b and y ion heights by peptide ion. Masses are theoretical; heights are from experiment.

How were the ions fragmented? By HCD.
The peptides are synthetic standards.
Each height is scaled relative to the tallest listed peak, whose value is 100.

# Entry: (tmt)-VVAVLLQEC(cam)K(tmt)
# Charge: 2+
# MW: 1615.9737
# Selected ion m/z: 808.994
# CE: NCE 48
#MZ	rel_int	Ion
329.239	100	b1
376.276	18	y1
428.307	76	b2
499.344	94	b3
536.306	17	y2
598.413	45	b4
665.349	8	y3
711.497	15	b5
793.408	6	y4
824.581	3	b6
906.492	4	y5
1019.576	2	y6

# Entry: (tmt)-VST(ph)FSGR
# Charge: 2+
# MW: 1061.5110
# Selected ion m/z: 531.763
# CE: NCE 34
#MZ	rel_int	Ion
175.119	100	y1
232.140	16	y2
319.172	17	y3
329.239	35	b1
416.271	16	b2
466.241	59	y4

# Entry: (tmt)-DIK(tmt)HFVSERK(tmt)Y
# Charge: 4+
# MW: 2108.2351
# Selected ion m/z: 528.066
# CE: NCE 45
#MZ	rel_int	Ion
182.081	14	y1
318.204	9	b4 3+
345.197	73	b1
348.224	15	y3 2+
367.227	5	b5 3+
400.250	2	b6 3+
408.273	76	b3 2+
412.745	4	y4 2+
456.261	3	y5 2+
458.281	23	b2
472.275	3	b8 3+
476.803	100	b4 2+
505.795	7	y6 2+
524.308	6	b9 3+
539.339	24	y2
550.337	17	b5 2+
551.328	5	y9 3+
579.329	8	y7 2+
589.022	9	y10 3+
599.871	8	b6 2+
643.387	4	b7 2+
647.859	7	y8 2+
695.440	4	y3
707.908	5	b8 2+
911.515	5	y5
1010.583	3	y6
1157.652	4	y7
1294.711	3	y8

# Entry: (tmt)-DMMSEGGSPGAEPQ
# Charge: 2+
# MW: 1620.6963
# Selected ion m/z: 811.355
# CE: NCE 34
#MZ	rel_int	Ion
147.076	23	y1
244.129	100	y2
345.197	3	b1
373.172	4	y3
476.238	5	b2
598.283	10	y6
607.278	8	b3
694.310	5	b4
823.353	10	b5
880.374	5	b6
937.396	12	b7
1024.428	30	b8
1178.502	6	b10
1249.539	12	b11
1378.582	19	b12

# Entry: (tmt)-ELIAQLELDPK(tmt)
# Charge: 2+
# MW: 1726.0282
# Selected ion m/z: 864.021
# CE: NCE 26
#MZ	rel_int	Ion
359.213	5	b1
376.276	4	y1
472.297	6	b2
473.328	100	y2
585.381	11	b3
588.355	4	y3
656.418	6	b4
701.440	3	y4
784.477	8	b5
830.482	4	y5
897.561	6	b6
943.566	3	y6
1026.603	6	b7
1071.625	2	y7
1139.687	5	b8
1142.662	6	y8
1254.714	61	b9
1368.830	1	y10

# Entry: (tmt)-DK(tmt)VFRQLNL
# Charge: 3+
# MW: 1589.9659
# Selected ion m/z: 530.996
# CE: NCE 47
#MZ	rel_int	Ion
132.102	10	y1
246.145	11	y2
345.197	58	b1
351.731	47	b2 2+
401.265	100	b3 2+
474.800	68	b4 2+
487.287	8	y4
552.850	63	b5 2+
616.879	9	b6 2+
623.895	9	y8 2+
643.389	11	y5
702.455	2	b2
730.443	2	b8 2+
790.457	11	y6
801.523	3	b3
889.525	5	y7
948.592	6	b4

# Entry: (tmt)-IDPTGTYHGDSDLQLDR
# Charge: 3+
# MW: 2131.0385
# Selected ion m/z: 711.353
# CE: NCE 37
#MZ	rel_int	Ion
175.119	53	y1
290.146	6	y2
343.254	16	b1
403.230	6	y3
458.281	100	b2
531.289	5	y4
555.334	4	b3
557.790	4	b8 2+
578.273	23	y10 2+
586.301	2	b9 2+
643.814	4	b10 2+
644.373	30	y5
656.382	8	b4
659.805	2	y11 2+
713.403	17	b5
744.844	10	b12 2+
759.400	4	y6
801.386	1	b13 2+
814.451	24	b6
837.890	4	y15 2+
846.432	19	y7
865.415	1	b14 2+
961.458	8	y8
977.514	13	b7
1018.480	39	y9
1155.539	8	y10
1318.602	1	y11

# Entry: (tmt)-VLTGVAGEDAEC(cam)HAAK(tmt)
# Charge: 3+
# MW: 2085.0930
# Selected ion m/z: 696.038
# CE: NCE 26
#MZ	rel_int	Ion
328.208	42	y4 2+
329.239	10	b1
376.276	34	y1
408.223	56	y5 2+
447.313	76	y2
472.745	8	y6 2+
508.263	100	y7 2+
518.350	67	y3
565.777	24	y8 2+
655.409	35	y4
658.809	21	y10 2+
694.327	19	y11 2+
699.460	20	b5
770.497	21	b6
772.372	8	y13 2+
784.882	77	b13 2+
815.440	18	y5
820.401	87	b14 2+
822.896	11	y14 2+
855.920	43	b15 2+
879.438	33	y15 2+
944.482	7	y6
956.561	9	b8
1071.588	39	b9
1271.668	25	b11
1431.699	26	b12

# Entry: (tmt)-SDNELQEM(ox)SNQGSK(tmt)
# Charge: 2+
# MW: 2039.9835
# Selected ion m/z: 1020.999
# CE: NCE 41
#MZ	rel_int	Ion
317.202	19	b1
376.276	52	y1
432.229	100	b2
463.308	25	y2
520.329	56	y3
546.272	34	b3
675.315	93	b4
762.431	29	y5
788.399	54	b5
849.463	28	y6
916.457	48	b6
1045.500	31	b7

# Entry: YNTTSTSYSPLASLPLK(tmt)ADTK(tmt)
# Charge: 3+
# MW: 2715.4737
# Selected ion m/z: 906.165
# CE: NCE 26
#MZ	rel_int	Ion
278.114	13	b2
376.276	3	y1
379.161	9	b3
477.323	9	y2
480.209	3	b4
510.826	2	y5 2+
567.241	2	b5
592.350	1	y3
615.895	29	y7 2+
663.387	4	y4
668.289	1	b6
672.437	8	y8 2+
715.953	16	y9 2+
751.471	12	y10 2+
755.321	1	b7
808.013	3	y11 2+
856.540	100	y12 2+
900.056	78	y13 2+
918.384	2	b8
981.587	39	y14 2+
1005.416	2	b9
1025.103	34	y15 2+
1075.627	26	y16 2+
1119.143	25	y17 2+
1169.667	10	y18 2+
1220.191	6	y19 2+
1230.782	6	y7